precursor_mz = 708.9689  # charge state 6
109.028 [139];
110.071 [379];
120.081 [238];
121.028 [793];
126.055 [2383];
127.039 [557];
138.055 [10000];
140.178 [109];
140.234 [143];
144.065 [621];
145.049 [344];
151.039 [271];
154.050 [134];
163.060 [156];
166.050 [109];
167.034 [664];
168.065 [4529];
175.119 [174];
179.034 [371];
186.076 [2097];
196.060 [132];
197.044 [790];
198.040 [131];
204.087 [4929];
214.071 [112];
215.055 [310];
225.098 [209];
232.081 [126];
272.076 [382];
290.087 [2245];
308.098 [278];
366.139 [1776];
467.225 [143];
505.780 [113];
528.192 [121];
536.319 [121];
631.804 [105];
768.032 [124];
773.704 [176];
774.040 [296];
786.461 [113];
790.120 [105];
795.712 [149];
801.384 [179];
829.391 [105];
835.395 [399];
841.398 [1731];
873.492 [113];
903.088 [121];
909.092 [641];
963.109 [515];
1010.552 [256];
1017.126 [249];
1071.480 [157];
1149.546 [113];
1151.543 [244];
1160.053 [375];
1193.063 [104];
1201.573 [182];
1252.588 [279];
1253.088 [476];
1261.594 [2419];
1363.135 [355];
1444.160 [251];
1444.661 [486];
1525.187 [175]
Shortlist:
* HSIEHFNN[Glycan:HexNAc4Hex5NeuGc1]NTDHSHLFTLR (good)
Modifications: an N-glycan of composition HexNAc4Hex5NeuGc1 on N8
Chemical formula: C174H266N38O85
Monoisotopic mass: 4247.7660 Da
Error: +0.9 ppm
Explained intensity: 77%
Organism: Mus musculus
Measured neutral mass: 4247.770 Da
Peak identities: 175.119: y1, 536.319: y4, 786.461: y6, 873.492: y7, 1010.552: y8, 505.780: y8^2+, 225.098: b2, 467.225: b4, 138.055: HexNAc fragment, 144.065: HexNAc fragment, 168.065: HexNAc-2H2O, 186.076: HexNAc-H2O, 204.087: HexNAc, 290.087: NeuGc-H2O, 308.098: NeuGc, 366.139: HexHexNAc, 528.192: Hex2HexNAc, 773.704: Y0^3+, 841.398: Y1^3+, 909.092: Y2^3+, 963.109: Y3^3+, 1017.126: Y4^3+, 1160.053: Y0^2+, 1261.594: Y1^2+, 1363.135: Y2^2+, 1444.160: Y3^2+, 1525.187: Y4^2+, 110.071: imm H, 120.081: imm F, 774.040: Y0^3+ M+1, 1444.661: Y3^2+ M+1

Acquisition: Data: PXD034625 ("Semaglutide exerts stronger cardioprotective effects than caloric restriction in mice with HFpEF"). This one is from Mus musculus. Conditions of this sample: material: blood plasma. enzyme=trypsin. Fragment ions were generated by HCD.